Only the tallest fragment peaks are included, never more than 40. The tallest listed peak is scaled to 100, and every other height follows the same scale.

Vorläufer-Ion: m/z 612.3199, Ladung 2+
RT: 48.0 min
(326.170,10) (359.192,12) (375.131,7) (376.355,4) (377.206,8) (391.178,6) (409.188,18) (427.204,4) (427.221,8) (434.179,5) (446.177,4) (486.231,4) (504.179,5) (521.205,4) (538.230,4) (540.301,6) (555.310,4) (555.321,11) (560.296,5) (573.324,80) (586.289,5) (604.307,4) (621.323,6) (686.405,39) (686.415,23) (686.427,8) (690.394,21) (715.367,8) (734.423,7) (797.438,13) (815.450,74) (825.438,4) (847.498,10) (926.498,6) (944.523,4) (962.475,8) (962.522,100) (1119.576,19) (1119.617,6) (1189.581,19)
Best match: NFFELPVETK [almost certain]
Molecular formula: C58H86N12O17; Monoisotopic mass: 1222.6234 Da; Precursor mass error: +1.5 ppm; Cleavages seen: 5 of 9; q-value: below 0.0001; Precursor neutral mass: 1222.625 Da; Order taken from the database: N1-F2, P6-V7, E8-K10
Fragment annotation:
(326.170,10) [internal-PVE] (359.192,12) [y3-H2O] (375.131,7) [unassigned] (376.355,4) [unassigned] (377.206,8) [y3] (391.178,6) [b3-H2O] (409.188,18) [b3] (427.204,4) [unassigned] (427.221,8) [internal-PVET] (434.179,5) [unassigned] (446.177,4) [unassigned] (486.231,4) [unassigned] (504.179,5) [unassigned] (521.205,4) [b4-NH3] (538.230,4) [b4] (540.301,6) [unassigned] (555.310,4) [y5-H2O] (555.321,11) [unassigned] (560.296,5) [unassigned] (573.324,80) [y5] (586.289,5) [unassigned] (604.307,4) [unassigned] (621.323,6) [unassigned] (686.405,39) [y6] (686.415,23) [unassigned] (686.427,8) [unassigned] (690.394,21) [unassigned] (715.367,8) [unassigned] (734.423,7) [unassigned] (797.438,13) [y7-H2O] (815.450,74) [y7] (825.438,4) [unassigned] (847.498,10) [unassigned] (926.498,6) [unassigned] (944.523,4) [y8-H2O] (962.475,8) [unassigned] (962.522,100) [y8] (1119.576,19) [unassigned] (1119.617,6) [unassigned] (1189.581,19) [unassigned]

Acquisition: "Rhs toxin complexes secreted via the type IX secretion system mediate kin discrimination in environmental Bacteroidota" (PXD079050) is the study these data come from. The biological source of the sample is Chryseobacterium nematophagum. Conditions of this sample: material: culture supernatant (secreted proteins); genotype: wild type; time: overnight culture; extract: TCA precipitation. Digestion was done with trypsin. Instrument: timsTOF HT.